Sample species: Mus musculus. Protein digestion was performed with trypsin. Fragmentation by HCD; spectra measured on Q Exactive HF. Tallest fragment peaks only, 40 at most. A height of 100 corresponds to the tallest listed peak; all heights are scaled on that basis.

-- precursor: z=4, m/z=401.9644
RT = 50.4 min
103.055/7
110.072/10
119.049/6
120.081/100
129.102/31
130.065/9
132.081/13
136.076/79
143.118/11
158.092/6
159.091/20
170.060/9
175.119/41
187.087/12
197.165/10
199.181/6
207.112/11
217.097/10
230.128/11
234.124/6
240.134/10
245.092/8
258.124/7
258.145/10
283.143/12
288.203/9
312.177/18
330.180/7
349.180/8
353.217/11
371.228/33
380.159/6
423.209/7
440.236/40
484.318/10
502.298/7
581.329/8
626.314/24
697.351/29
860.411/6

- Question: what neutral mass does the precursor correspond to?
  The expression (m/z − 1.00728) × 4 evaluates to 1603.828 Da.

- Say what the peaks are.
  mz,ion
175.119,y1 +R
312.177,y2 +H
440.236,y3 +Q
626.314,y4 +W
697.351,y5 +A
349.180,y5(2+)
860.411,y6 +Y
258.145,b2 +KE
371.228,b3 +L
158.092,y1-NH3
423.209,y3-NH3
240.134,b2-H2O
353.217,b3-H2O
581.329,b5-NH3
230.128,internal-AW-CO
258.124,internal-AW
110.072,immonium H
120.081,immonium F
136.076,immonium Y
159.091,immonium W

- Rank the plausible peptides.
  KELLNFYAWQHR 99%

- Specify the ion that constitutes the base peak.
  The peak at m/z 120.081 is the ion immonium F, which here means the immonium ion of phenylalanine.

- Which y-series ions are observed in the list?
  y1, y2, y3, y4, y5 and y6.

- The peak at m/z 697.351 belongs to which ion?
  The ion y5 gives the peak at m/z 697.351; it corresponds to the last 5 residues (AWQHR), charge 1+.

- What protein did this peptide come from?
  Ribosomal RNA-processing protein 7 homolog A (Rrp7a, Q9D1C9), residues 236 to 247.